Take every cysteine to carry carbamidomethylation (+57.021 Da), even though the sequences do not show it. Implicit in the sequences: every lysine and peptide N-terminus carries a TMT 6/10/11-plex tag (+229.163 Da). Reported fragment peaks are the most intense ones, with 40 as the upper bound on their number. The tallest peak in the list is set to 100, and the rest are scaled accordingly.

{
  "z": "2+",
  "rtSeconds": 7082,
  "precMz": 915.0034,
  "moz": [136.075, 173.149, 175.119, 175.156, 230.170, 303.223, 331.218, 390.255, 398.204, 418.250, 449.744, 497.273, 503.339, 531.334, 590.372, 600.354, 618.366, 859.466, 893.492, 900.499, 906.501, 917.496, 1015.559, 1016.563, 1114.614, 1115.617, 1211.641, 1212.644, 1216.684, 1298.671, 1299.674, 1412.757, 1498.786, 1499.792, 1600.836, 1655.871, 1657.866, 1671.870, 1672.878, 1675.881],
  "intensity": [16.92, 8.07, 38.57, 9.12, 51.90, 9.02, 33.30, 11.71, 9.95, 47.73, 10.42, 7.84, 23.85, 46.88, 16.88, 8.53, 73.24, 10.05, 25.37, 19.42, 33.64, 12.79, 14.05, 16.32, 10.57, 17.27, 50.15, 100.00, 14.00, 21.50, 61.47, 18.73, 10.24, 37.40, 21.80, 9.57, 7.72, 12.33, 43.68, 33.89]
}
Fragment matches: 175.119 y1, 1211.641 y11, 1298.671 y12, 1498.786 y14, 331.218 b1, 418.250 b2, 531.334 b3, 618.366 b4, 859.466 b7, 1015.559 b9, 600.354 b4-H2O, 303.223 a1, 390.255 a2, 503.339 a3, 590.372 a4, 398.204 internal PGSGV, 497.273 internal PGSGVV, 136.075 imm. Y, 230.170 cleaved tag, 1016.563 b9 iso1
Hits:
* TSLSPGSGVVTYYLR - 0.99
Mods: only the fixed ones; Formula: C80[13C]4H134N19[15N]O25; Monoisotopic mass: 1827.9934 Da; Backbone bonds with an ion: 7 of 14; Neutral mass: 1827.992 Da

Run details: Organism(s): Felis catus. The sample: material: kidney medulla. Digestion: trypsin. The mass spectrometer used for acquisition was Orbitrap Fusion Lumos.